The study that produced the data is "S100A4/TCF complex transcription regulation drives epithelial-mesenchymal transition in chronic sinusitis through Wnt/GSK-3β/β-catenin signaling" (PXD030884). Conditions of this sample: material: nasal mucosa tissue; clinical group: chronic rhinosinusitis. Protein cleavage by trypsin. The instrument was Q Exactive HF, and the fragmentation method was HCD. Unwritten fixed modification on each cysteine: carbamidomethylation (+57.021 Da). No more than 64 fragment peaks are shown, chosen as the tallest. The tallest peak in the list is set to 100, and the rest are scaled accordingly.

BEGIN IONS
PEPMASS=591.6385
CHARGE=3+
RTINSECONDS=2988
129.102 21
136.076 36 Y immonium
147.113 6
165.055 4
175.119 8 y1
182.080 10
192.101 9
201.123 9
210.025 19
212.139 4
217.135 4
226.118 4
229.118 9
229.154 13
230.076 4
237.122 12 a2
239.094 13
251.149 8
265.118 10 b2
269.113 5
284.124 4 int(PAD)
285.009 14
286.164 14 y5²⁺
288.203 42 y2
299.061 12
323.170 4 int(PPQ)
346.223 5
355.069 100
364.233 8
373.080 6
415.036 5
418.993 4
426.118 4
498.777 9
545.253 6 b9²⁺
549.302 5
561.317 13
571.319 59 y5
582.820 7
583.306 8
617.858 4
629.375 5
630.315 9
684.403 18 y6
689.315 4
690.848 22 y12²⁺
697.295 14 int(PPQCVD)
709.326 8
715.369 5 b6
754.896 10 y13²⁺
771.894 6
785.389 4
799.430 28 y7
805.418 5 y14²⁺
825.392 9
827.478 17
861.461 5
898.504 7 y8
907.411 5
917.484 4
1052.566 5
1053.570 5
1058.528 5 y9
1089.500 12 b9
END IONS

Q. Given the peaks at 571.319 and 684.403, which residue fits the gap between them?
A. Observed 113.084, residue mass 113.084, matched to leucine or isoleucine (L/I).

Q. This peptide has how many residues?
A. 15 residues in total.

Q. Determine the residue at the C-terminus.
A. Residue: arginine (R).

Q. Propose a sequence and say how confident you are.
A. YTKPPQCVDIPADLR
Match confidence: firm, 99%